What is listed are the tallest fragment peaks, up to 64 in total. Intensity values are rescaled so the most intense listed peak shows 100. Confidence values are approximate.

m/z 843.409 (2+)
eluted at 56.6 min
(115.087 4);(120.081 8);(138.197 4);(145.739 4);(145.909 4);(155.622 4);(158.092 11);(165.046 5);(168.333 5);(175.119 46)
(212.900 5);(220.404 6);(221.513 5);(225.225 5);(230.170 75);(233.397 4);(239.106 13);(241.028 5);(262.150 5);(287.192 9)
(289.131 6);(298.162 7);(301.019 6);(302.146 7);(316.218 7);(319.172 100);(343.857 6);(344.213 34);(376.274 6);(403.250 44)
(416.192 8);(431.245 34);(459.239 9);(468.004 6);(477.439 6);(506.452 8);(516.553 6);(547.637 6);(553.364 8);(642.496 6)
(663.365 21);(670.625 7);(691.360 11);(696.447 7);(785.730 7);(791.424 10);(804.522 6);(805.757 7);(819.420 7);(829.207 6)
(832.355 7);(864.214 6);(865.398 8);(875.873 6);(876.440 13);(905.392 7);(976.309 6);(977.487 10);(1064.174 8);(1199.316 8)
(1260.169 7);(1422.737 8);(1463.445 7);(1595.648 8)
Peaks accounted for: {"120.081": "Imm-F", "158.092": "y1-NH3+", "175.119": "y1+", "230.170": "cleaved tag", "262.150": "y2+", "287.192": "b1+", "302.146": "y3-NH3+", "316.218": "a2+", "319.172": "y3+", "344.213": "b2+", "403.250": "a3+", "416.192": "y4-H2O+", "431.245": "b3+", "663.365": "a5+", "691.360": "b5+", "791.424": "a7+", "819.420": "b7+", "876.440": "b8+", "977.487": "b9+"}
Candidate: [TMT6plex]-GGSPYGAGTFAGDGSR, 0.99
Elemental formula: C69[13C]4H109N20[15N]O25 | Explained intensity: 62% | Cleavages seen: 10 of 15 | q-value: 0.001 | Precursor neutral mass: 1684.803 Da

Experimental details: Proteolysis was carried out with trypsin. MS2 spectra: HCD, acquired on Q Exactive.